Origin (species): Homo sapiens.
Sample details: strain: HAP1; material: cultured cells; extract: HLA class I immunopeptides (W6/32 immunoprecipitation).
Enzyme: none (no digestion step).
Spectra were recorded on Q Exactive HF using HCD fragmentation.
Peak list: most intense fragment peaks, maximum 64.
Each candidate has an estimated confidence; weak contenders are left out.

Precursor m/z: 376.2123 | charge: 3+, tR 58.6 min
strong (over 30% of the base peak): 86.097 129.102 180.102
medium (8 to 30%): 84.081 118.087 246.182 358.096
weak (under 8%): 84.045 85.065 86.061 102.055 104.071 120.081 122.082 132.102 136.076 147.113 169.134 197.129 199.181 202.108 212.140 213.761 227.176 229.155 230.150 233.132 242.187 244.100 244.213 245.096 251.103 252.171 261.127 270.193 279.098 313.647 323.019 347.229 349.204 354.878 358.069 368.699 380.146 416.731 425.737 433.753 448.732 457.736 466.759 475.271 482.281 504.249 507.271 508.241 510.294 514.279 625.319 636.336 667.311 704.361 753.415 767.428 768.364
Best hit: LM(ox)LKDYTKV (near certain)
Modified residues: oxidation on M2 | Chemical formula: C51H87N11O15S | Calculated monoisotopic mass: 1125.6104 Da | Precursor error: +4.2 ppm | Intensity explained: 48% | Cleavages seen: 8 of 8 | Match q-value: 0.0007 | Protein: Melanoma-associated antigen D1 (MAGED1, Q9Y5V3)
Marked peaks: y1+ 118.087, y2+ 246.182, y3+ 347.229, y4+ 510.294, y5+ 625.319, y6+ 753.415, y7++ 433.753, y8++ 507.271, b2+ 261.127, y2-NH3+ 229.155, y6-NH3++ 368.699, y8-CH4SO++ 475.271, b2-CH4SO+ 197.129, a2+ 233.132, prec-CH4SO+++ 354.878, int DYT 380.146, int M(ox)LKD 504.249, int KDYT 508.241, imm. K-NH3 84.081, imm. L/I 86.097, imm. Y 136.076